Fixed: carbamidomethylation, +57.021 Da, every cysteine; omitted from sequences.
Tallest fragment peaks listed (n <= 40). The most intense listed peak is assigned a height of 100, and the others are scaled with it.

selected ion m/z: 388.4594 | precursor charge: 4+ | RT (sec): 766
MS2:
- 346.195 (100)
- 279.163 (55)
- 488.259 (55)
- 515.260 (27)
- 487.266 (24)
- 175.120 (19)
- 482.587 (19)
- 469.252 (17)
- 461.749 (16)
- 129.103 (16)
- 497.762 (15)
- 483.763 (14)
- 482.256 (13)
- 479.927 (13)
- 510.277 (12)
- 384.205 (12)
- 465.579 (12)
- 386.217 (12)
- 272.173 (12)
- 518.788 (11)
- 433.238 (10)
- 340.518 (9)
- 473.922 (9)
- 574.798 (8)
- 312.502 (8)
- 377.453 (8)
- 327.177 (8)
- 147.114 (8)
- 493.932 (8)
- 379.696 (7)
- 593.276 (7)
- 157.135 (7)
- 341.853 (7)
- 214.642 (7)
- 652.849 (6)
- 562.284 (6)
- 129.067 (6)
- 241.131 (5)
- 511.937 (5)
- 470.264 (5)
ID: AGTREPPREERPR (99%)
Modified residues: none; Calculated mass: 1549.8073 Da; Precursor mass error: +0.7 ppm; Matched intensity: 60%; Bonds covered: 10 of 12; Protein match: Eukaryotic translation initiation factor 3 subunit A (LOC113502878, A0A7E5WI27); Protein positions: 933-945; Taxon: Trichoplusia ni
Fragment assignments: 129.07 (b2), 175.12 (y1), 214.64 (y3^2), 272.17 (y2), 279.16 (y4^2), 346.20 (y8^3), 384.21 (prec-NH3^4), 386.22 (b4), 433.24 (b8^2), 461.75 (y7-NH3^2), 470.26 (y7^2), 487.27 (a5), 493.93 (y12^3), 497.76 (b9^2), 510.28 (y8-NH3^2), 515.26 (b5), 518.79 (y8^2), 562.28 (b10^2), 574.80 (y9-NH3^2), 652.85 (y10-NH3^2)

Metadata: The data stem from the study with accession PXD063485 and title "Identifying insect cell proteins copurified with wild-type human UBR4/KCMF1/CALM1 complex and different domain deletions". Organism(s): Trichoplusia ni. Conditions of this sample: strain: High Five cells; material: purified recombinant human UBR4/KCMF1/CALM1 complex with copurified insect proteins; extract: HisTrap affinity and size-exclusion purification. Digested with trypsin. Instrument used: Orbitrap Exploris 480. Fragmentation used: HCD.